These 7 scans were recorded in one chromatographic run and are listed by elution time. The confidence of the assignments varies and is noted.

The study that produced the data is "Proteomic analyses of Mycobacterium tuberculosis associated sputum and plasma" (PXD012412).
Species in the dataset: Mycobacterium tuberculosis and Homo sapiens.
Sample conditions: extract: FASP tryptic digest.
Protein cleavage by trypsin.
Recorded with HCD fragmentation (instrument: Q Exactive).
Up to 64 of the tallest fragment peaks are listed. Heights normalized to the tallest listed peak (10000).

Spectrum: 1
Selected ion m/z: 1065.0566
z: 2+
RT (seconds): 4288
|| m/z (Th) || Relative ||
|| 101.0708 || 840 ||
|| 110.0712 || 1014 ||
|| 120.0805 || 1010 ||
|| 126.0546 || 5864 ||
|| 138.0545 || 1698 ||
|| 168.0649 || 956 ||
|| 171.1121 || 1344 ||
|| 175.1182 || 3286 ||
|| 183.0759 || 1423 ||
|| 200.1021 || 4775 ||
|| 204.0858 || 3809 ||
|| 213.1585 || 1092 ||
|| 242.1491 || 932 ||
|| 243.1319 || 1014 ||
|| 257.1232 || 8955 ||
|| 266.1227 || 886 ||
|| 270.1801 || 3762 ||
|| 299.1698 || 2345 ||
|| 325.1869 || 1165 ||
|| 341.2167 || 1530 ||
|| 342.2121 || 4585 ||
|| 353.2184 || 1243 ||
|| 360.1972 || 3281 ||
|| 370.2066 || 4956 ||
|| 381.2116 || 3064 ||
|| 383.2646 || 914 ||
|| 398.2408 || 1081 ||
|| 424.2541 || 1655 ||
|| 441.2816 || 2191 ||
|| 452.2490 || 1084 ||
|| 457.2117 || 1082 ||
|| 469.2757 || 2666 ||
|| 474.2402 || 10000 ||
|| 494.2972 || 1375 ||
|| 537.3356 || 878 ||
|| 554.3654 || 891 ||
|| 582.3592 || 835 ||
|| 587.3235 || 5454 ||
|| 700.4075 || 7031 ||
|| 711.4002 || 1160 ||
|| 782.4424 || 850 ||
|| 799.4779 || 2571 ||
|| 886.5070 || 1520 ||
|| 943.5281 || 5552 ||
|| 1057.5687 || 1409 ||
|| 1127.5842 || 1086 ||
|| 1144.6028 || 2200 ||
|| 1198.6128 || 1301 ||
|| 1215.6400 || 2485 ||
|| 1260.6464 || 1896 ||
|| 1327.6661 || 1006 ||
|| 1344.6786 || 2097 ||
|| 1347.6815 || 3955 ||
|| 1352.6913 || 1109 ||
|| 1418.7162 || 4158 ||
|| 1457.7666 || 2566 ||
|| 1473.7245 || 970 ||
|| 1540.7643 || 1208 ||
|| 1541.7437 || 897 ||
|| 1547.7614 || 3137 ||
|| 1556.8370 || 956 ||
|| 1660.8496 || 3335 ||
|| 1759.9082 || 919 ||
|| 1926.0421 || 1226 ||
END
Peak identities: 175.1182 = y1, 360.1972 = y3, 474.2402 = y4, 587.3235 = y5, 700.4075 = y6, 799.4779 = y7, 886.5070 = y8, 943.5281 = y9, 1260.6464 = y10, 1347.6815 = y11, 1418.7162 = y12, 1547.7614 = y13, 1660.8496 = y14, 1759.9082 = y15, 200.1021 = b2, 257.1232 = b3, 370.2066 = b4, 469.2757 = b5, 582.3592 = b6, 711.4002 = b7, 782.4424 = b8, 457.2117 = y4-NH3, 183.0759 = b2-NH3, 452.2490 = b5-NH3, 342.2121 = a4, 441.2816 = a5, 554.3654 = a6, 171.1121 = int GL, 213.1585 = int LV, 243.1319 = int LE, 270.1801 = int GLV, 299.1698 = int QGL, 341.2167 = int LIN, 383.2646 = int GLVL, 398.2408 = int QGLV, 101.0708 = Q immonium
Ranked matches:
- AQGLVLEASN(hexnac)GSVLINGQR | favoured
- AQGLVLEAS(hexnac)NGSVLINGQR | outside chance
Localization is not certain.
Protein: Mucin-5B (MUC5B, Q9HC84) | Species: Homo sapiens

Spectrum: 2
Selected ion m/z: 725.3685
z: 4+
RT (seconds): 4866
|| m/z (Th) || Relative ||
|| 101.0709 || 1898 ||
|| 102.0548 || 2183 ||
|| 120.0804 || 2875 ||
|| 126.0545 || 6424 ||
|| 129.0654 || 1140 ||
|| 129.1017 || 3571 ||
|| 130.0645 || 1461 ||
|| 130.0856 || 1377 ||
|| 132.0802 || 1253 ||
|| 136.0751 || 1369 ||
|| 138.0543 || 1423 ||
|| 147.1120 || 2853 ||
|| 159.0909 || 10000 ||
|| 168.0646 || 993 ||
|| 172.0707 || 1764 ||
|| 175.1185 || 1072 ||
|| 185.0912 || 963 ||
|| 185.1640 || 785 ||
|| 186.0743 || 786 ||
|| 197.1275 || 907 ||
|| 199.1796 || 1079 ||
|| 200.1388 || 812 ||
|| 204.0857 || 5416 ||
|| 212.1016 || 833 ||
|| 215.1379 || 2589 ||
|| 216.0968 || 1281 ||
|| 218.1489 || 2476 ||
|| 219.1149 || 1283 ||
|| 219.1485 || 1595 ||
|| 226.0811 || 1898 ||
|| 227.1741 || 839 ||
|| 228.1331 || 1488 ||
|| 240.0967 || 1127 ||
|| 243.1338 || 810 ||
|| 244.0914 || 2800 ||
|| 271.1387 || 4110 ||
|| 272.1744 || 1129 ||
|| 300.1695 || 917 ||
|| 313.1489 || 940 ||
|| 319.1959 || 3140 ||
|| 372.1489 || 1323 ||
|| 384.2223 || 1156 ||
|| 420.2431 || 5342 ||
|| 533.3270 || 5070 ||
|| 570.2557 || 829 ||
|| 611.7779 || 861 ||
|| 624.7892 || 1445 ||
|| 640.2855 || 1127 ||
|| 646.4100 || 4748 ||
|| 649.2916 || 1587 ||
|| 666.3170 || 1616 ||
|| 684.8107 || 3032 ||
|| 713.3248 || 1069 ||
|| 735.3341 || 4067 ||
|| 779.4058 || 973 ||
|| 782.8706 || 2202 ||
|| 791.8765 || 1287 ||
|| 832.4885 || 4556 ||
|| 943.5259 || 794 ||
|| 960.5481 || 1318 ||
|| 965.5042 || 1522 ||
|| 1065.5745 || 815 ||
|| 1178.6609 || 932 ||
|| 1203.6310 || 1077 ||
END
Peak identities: 147.1120 = y1, 218.1489 = y2, 319.1959 = y3, 420.2431 = y4, 533.3270 = y5, 646.4100 = y6, 832.4885 = y7, 960.5481 = y8, 1203.6310 = y10, 570.2557 = b8²⁺, 649.2916 = b10²⁺, 684.8107 = b11²⁺, 735.3341 = b12²⁺, 791.8765 = b13²⁺, 129.1017 = y1-H2O, 130.0856 = y1-NH3, 200.1388 = y2-H2O, 943.5259 = y8-NH3, 611.7779 = b9-H2O²⁺, 640.2855 = b10-H2O²⁺, 782.8706 = b13-H2O²⁺, 219.1149 = a2, 129.0654 = int GA, 197.1275 = int LT-H2O, 199.1796 = int LI-CO, 215.1379 = int LT, 216.0968 = int NE-CO, 226.0811 = int NE-H2O, 227.1741 = int LI, 228.1331 = int IN, 244.0914 = int NE, 272.1744 = int WL-CO, 300.1695 = int WL, 372.1489 = int NEQ, 101.0709 = Q immonium, 102.0548 = E immonium, 159.0909 = W immonium
Ranked matches:
- M(ox)VSHHN(hexnac)LTTGATLINEQWLLTTAK | favoured
- M(ox)VS(hexnac)HHNLTTGATLINEQWLLTTAK | outside chance
- M(ox)VSHHNLT(hexnac)TGATLINEQWLLTTAK | outside chance
Localization is not certain.

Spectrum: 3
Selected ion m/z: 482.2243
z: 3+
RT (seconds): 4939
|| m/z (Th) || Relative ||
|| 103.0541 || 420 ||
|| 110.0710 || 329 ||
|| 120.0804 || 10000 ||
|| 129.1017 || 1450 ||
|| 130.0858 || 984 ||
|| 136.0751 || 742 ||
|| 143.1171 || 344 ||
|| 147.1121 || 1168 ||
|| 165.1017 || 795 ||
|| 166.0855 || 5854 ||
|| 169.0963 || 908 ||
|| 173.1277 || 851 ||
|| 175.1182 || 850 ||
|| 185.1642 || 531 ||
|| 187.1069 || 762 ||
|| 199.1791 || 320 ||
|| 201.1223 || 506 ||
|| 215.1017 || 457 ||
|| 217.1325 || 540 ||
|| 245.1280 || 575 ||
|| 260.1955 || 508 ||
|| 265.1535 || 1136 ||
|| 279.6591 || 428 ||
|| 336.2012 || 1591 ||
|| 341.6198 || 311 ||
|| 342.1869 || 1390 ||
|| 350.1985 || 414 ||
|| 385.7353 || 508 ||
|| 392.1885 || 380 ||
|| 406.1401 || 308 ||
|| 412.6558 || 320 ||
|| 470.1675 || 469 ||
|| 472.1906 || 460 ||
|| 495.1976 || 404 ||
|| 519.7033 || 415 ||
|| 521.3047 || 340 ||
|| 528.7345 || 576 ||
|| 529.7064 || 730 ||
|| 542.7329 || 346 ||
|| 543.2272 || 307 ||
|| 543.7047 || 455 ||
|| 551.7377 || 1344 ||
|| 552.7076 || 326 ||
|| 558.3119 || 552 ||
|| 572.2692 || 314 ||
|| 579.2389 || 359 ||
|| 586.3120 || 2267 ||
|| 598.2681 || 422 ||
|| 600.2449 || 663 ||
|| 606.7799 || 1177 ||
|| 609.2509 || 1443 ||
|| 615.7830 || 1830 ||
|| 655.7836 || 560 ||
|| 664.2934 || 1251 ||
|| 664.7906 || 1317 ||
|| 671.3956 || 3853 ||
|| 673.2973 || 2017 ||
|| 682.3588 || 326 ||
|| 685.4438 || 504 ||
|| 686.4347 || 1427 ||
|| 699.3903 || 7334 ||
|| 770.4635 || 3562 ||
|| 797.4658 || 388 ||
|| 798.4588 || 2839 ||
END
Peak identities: 147.1121 = y1, 260.1955 = y2, 521.3047 = y4, 572.2692 = y9²⁺, 615.7830 = y10²⁺, 673.2973 = y11²⁺, 215.1017 = b2, 129.1017 = y1-H2O, 130.0858 = y1-NH3, 606.7799 = y10-H2O²⁺, 664.2934 = y11-H2O²⁺, 664.7906 = y11-NH3²⁺, 187.1069 = a2, 120.0804 = F immonium
Ranked matches:
- VDSLNDEINFLK with a calcium ion in place of two protons (+37.947 Da) (unlocalised) | probable
Protein: Keratin, type II cytoskeletal 4 (KRT4, P19013) | Species: Homo sapiens

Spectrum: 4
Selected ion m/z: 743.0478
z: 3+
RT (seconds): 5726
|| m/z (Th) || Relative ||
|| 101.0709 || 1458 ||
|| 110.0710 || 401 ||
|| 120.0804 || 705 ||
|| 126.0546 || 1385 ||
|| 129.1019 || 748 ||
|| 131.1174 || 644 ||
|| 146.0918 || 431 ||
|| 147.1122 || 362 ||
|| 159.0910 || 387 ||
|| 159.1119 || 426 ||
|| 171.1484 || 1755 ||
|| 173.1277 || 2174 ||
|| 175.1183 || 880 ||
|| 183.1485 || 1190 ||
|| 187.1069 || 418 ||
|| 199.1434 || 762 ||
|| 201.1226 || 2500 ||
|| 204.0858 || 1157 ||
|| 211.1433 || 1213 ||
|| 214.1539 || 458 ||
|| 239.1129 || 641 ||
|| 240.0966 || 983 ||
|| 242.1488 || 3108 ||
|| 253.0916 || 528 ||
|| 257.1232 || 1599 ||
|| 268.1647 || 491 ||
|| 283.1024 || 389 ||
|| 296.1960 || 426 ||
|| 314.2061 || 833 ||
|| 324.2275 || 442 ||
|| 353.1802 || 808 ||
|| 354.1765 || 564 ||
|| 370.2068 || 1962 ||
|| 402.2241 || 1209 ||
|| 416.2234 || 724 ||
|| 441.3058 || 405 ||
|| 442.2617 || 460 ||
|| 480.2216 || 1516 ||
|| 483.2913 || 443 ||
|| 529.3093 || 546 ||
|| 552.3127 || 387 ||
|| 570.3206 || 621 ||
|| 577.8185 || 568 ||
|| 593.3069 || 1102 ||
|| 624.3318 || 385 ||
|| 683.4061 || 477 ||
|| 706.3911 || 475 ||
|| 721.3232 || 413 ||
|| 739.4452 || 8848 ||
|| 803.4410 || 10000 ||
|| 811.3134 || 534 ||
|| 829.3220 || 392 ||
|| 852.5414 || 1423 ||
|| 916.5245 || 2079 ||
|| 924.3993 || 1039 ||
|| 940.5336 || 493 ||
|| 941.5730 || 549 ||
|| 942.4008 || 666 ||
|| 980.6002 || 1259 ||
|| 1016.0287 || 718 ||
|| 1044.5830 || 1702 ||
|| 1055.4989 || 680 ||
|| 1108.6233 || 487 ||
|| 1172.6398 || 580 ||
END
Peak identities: 175.1183 = y1, 480.2216 = y4, 593.3069 = y5, 706.3911 = y6, 803.4410 = y7, 402.2241 = y7²⁺, 916.5245 = y8, 1044.5830 = y9, 1172.6398 = y10, 253.0916 = b2, 829.3220 = b6, 1055.4989 = b8, 416.2234 = y4-CH4SO, 529.3093 = y5-CH4SO, 739.4452 = y7-CH4SO, 577.8185 = y10-H2O²⁺, 811.3134 = b6-H2O, 924.3993 = b7-H2O, 296.1960 = int SIL-H2O, 314.2061 = int SIL, 324.2275 = int LPL, 370.2068 = int LQQ, 442.2617 = int SILQ, 483.2913 = int ILQQ, 101.0709 = Q immonium, 110.0710 = H immonium
Ranked matches:
- DHN(hexnac)ATSILQQLPLLSAM(ox)R | uncertain
- DHNATS(hexnac)ILQQLPLLSAM(ox)R | outside chance
- DHNAT(hexnac)SILQQLPLLSAM(ox)R | outside chance
Localization is not certain.
Protein: BPI fold-containing family B member 1 (BPIFB1, Q8TDL5) | Species: Homo sapiens

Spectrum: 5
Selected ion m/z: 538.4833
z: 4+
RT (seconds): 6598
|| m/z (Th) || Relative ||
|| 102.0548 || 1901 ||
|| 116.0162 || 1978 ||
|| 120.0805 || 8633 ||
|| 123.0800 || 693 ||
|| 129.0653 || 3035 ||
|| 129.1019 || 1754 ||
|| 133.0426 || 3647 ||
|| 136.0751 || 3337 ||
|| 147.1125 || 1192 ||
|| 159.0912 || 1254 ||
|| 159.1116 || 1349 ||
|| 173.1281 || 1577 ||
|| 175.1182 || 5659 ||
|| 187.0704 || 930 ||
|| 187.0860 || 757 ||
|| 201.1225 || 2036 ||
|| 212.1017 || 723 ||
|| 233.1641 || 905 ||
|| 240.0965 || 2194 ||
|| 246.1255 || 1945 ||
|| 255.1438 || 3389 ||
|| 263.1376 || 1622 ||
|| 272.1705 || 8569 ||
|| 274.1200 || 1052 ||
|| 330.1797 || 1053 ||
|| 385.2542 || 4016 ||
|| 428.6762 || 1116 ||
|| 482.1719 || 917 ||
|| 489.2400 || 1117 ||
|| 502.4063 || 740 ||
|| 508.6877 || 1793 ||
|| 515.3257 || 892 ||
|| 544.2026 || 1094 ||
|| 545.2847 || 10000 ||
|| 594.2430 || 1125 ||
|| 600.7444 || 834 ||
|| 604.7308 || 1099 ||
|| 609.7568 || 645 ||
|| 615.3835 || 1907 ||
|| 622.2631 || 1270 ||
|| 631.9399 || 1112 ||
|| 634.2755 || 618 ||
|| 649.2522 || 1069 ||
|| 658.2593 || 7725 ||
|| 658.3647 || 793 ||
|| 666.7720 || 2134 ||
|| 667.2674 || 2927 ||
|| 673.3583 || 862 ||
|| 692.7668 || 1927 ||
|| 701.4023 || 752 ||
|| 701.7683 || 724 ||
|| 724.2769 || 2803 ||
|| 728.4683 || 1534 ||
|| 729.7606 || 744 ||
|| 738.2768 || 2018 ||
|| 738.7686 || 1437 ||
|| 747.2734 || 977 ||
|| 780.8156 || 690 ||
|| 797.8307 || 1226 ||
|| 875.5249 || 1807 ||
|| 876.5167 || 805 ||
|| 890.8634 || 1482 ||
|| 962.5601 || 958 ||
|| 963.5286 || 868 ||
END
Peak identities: 175.1182 = y1, 272.1705 = y2, 385.2542 = y3, 545.2847 = y4, 658.3647 = y5, 797.8307 = y12²⁺, 890.8634 = y14²⁺, 255.1438 = y2-NH3, 240.0965 = b2-H2O, 102.0548 = a1, 187.0704 = int GE, 246.1255 = int C(cam)L-CO, 274.1200 = int C(cam)L, 120.0805 = F immonium, 133.0426 = C(cam) immonium, 136.0751 = Y immonium
Ranked matches:
- EQLGEFYEALDC(cam)LC(cam)IPR plus a calcium ion in place of two protons (+37.947 Da), site not determined | uncertain

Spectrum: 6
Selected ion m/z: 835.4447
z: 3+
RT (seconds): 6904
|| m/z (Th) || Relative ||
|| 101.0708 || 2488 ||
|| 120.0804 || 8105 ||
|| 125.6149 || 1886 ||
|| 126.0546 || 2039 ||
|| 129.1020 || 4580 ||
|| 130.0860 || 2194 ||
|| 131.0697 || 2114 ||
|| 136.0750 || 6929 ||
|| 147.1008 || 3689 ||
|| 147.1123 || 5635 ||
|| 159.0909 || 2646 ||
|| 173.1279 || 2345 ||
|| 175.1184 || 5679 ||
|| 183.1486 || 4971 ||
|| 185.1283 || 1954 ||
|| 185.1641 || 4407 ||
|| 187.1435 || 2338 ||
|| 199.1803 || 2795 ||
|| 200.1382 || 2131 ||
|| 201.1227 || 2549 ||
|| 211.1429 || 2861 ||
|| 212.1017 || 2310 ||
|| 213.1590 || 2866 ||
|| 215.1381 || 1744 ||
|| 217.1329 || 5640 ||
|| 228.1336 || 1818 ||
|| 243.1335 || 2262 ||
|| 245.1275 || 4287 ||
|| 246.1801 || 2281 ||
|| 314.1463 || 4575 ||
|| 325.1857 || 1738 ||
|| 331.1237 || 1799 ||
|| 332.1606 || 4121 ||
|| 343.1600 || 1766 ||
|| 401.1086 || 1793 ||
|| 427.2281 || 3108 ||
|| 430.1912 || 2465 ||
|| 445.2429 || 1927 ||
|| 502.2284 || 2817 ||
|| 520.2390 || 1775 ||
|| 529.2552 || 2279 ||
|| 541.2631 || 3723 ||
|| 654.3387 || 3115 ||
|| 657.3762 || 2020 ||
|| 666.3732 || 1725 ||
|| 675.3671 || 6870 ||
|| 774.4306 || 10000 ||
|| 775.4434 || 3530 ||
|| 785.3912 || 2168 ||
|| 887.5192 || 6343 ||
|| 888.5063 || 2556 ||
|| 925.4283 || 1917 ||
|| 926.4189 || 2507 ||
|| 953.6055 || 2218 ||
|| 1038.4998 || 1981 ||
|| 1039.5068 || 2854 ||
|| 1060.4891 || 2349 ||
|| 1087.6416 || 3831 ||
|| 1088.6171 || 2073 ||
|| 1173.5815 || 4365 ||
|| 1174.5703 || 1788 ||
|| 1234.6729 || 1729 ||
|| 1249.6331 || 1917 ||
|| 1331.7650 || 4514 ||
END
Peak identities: 147.1123 = y1, 246.1801 = y2, 173.1279 = y3²⁺, 675.3671 = y6, 774.4306 = y7, 887.5192 = y8, 1087.6416 = y10, 1331.7650 = y12, 666.3732 = y12²⁺, 520.2390 = b5, 1060.4891 = b10, 1173.5815 = b11, 129.1020 = y1-H2O, 130.0860 = y1-NH3, 657.3762 = y12-H2O²⁺, 502.2284 = b5-H2O, 654.3387 = b7-CH4SO, 314.1463 = int PFS-H2O, 325.1857 = int NIP, 331.1237 = int SQD, 332.1606 = int PFS, 343.1600 = int LDN, 430.1912 = int VSQD, 445.2429 = int IPFS, 541.2631 = int PTLDN, 101.0708 = Q immonium, 120.0804 = F immonium
Ranked matches:
- ASLTM(ox)PTLDNIPFSLIVSQDVVK | probable
Elemental formula: C112H186N26O36S | Protein: BPI fold-containing family B member 1 (BPIFB1, Q8TDL5) | Species: Homo sapiens

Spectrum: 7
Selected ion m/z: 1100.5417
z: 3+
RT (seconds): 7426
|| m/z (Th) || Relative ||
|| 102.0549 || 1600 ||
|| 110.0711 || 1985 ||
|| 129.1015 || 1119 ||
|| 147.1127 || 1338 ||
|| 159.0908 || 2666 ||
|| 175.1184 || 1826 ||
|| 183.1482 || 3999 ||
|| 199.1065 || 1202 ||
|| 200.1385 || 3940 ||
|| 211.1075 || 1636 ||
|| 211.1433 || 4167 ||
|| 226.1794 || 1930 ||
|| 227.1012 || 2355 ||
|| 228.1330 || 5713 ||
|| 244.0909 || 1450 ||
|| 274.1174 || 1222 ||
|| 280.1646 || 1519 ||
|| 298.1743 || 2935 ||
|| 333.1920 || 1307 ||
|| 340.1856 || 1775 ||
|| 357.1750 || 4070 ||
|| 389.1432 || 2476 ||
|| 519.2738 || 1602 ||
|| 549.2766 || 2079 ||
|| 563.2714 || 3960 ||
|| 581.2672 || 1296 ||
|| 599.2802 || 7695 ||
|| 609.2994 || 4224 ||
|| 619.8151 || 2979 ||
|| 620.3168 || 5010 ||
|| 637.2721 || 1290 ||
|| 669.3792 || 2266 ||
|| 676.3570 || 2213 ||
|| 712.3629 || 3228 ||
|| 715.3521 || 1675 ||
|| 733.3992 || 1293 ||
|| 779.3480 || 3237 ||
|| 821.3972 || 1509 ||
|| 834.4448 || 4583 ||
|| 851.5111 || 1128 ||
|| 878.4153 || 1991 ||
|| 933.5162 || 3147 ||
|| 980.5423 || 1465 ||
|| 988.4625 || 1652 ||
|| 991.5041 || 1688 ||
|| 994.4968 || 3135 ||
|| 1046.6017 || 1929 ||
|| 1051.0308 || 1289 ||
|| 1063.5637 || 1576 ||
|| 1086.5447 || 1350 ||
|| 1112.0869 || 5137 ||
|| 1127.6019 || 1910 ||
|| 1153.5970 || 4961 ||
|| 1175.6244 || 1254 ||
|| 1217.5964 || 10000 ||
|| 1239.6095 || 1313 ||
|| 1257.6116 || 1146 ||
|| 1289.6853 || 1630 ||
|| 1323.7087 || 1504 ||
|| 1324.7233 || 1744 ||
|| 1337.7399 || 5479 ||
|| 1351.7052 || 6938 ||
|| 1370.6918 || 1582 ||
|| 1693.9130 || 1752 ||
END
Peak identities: no ion series assigned
Ranked matches: unassigned